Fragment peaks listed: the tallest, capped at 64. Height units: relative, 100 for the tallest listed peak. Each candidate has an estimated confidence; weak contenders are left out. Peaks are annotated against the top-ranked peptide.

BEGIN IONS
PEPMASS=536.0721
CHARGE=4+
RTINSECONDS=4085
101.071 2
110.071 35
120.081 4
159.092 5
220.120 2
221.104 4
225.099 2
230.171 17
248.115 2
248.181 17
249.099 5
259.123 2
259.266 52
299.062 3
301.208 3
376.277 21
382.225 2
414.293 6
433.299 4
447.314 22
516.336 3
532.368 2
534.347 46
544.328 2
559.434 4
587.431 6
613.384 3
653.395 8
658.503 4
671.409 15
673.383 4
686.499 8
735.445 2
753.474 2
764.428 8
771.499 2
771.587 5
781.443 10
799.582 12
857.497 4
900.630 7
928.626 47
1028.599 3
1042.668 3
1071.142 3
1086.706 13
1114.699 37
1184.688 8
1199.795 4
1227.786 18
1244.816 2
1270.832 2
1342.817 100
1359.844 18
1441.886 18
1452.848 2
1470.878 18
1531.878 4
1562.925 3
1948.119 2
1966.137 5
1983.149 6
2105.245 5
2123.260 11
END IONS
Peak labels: 376.277 y1, 447.314 y2, 534.347 y3, 671.409 y4, 587.431 b1, 686.499 b2, 799.582 b3, 928.626 b4, 1114.699 b5, 1227.786 b6, 1342.817 b7, 1470.878 b8, 516.336 y3-H2O, 653.395 y4-H2O, 559.434 a1, 658.503 a2, 771.587 a3, 900.630 a4, 1086.706 a5, 1199.795 a6, 1071.142 prec^2, 225.099 internal-HS, 101.071 imm(Q), 110.071 imm(H), 159.092 imm(W), 230.171 cleaved tag
Ranking:
* [TMT6plex]-K[TMT6plex]VIEWLDQHSAK[TMT6plex] (prob. 0.99)
Modifications: a TMT 6/10/11-plex tag on the N-terminus, a TMT 6/10/11-plex tag on K1 and a TMT 6/10/11-plex tag on K12 | Molecular formula: C90[13C]12H164N21[15N]3O25 | Theoretical neutral mass: 2140.2613 Da | Precursor mass error: -0.9 ppm | Explained intensity: 66% | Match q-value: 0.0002 | Neutral mass: 2140.259 Da

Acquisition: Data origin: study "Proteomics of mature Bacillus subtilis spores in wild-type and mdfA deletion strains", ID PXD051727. Organism: Bacillus subtilis PY79. Sample conditions: strain: PY79; material: mature spores; extract: high pH reversed-phase peptide fraction; fraction: 7. Protein digestion was performed with trypsin. The data come from Orbitrap Fusion.